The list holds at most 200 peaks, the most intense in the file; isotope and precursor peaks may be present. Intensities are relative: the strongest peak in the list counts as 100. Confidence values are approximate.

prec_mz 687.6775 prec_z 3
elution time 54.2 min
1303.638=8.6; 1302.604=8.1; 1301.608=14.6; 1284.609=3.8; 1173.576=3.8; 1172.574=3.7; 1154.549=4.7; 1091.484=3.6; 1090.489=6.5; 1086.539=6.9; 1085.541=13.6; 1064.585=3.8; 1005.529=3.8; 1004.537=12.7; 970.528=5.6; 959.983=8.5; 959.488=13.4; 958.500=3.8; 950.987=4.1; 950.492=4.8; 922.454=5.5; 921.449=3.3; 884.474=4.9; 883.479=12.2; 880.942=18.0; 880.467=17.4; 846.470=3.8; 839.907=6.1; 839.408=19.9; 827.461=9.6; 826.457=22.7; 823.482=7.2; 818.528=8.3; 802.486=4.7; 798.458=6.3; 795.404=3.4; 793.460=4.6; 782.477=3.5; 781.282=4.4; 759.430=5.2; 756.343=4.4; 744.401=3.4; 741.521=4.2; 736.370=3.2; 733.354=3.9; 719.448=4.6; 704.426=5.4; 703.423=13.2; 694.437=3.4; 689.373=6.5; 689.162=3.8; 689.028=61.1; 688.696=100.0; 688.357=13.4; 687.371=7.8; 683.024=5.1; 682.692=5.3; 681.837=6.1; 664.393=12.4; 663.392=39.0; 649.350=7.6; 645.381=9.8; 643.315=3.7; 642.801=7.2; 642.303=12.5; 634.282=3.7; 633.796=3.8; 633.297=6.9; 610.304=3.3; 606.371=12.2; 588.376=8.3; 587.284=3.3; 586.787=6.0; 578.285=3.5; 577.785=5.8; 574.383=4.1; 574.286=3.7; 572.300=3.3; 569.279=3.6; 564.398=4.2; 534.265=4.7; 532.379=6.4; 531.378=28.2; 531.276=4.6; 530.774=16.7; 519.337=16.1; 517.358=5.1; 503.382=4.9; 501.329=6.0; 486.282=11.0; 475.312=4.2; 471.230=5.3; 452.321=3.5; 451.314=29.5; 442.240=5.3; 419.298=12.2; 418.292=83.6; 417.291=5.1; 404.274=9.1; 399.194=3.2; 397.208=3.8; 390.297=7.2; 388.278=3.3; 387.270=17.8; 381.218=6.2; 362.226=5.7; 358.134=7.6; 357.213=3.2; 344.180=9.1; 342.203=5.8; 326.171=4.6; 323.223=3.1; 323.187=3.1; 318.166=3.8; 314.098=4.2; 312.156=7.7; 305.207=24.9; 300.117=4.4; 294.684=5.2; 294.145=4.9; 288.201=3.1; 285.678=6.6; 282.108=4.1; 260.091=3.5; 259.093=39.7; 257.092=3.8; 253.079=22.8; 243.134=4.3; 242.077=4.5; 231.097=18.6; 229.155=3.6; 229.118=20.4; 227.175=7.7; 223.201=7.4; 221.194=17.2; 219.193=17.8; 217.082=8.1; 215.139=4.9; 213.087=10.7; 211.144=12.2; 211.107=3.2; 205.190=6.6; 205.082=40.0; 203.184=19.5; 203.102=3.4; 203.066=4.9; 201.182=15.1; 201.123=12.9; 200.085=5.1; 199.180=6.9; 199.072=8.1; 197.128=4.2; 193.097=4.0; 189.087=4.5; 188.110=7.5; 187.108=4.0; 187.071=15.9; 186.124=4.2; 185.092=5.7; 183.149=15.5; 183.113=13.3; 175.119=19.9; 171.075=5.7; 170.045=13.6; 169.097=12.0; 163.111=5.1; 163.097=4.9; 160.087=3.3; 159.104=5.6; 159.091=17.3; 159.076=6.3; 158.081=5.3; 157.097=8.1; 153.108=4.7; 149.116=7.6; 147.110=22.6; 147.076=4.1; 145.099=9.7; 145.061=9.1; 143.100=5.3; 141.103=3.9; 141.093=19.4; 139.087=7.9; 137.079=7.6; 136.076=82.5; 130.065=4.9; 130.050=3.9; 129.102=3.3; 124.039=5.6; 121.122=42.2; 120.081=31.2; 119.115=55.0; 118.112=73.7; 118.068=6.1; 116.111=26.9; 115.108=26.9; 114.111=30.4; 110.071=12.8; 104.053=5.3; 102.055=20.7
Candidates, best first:
#1 [+304.2054]-LTSGYGSDSEVTELLDA [0.99]
Modifications: an iTRAQ 8-plex tag on the N-terminus | Formula: C81[13C]7H141N20[15N]O35 | From protein: Carboxypeptidase A2-like (C7M84_015306, A0A423U9K3) | Cleavage: one end was not made by the enzyme | Residues whose order the peaks leave open: V11-L14, D16-A17
Fragment ions:
205.08  y2
318.17  y3
418.29  b1
519.34  b2
606.37  b3
663.39  b4
826.46  b5
883.48  b6
970.53  b7
1085.54  b8
1172.57  b9
1301.61  b10
187.07  y2-H2O
643.32  y6-H2O
501.33  b2-H2O
588.38  b3-H2O
645.38  b4-H2O
1154.55  b9-H2O
390.30  a1
798.46  a5
326.17  int TEL-H2O
342.20  int LLD
344.18  int TEL
102.06  imm. E
136.08  imm. Y
114.11  tag reporter
115.11  tag reporter
116.11  tag reporter
118.11  tag reporter
119.12  tag reporter
121.12  tag reporter
137.08  imm. Y 13C
419.30  b1 13C
664.39  b4 13C
827.46  b5 13C
1086.54  b8 13C
1173.58  b9 13C
1302.60  b10 13C

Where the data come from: Sample: Penaeus vannamei. Enzyme used for proteolysis: trypsin. Spectra from Q Exactive HF.